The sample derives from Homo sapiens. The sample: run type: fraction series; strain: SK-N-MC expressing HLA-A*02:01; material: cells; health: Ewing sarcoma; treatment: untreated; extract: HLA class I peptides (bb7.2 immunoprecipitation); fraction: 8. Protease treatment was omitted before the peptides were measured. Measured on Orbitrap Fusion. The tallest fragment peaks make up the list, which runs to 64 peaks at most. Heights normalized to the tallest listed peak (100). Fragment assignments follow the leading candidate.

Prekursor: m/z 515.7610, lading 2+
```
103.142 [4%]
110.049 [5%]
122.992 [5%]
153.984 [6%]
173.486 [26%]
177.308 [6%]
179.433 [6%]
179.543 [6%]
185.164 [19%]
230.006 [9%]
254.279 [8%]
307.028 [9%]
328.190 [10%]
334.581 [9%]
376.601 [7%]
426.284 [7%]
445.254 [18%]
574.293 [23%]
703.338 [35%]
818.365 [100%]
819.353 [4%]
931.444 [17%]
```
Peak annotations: 445.25 (y5) | 574.29 (y6 +E) | 703.34 (y7 +E) | 818.37 (y8 +D) | 931.44 (y9 +L) | 328.19 (b3 +VLD) | 185.16 (a2)
Best candidate: VLDEEGARAA
Est. probability: 0.99
Lower-ranked matches: none
Mods: none | Error: -1.6 ppm | Explained intensity: 65% | Cleavages seen: 5 of 9 | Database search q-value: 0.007 | Protein: Steroid hormone receptor ERR1 (ESRRA, P11474) | Precursor neutral mass: 1029.507 Da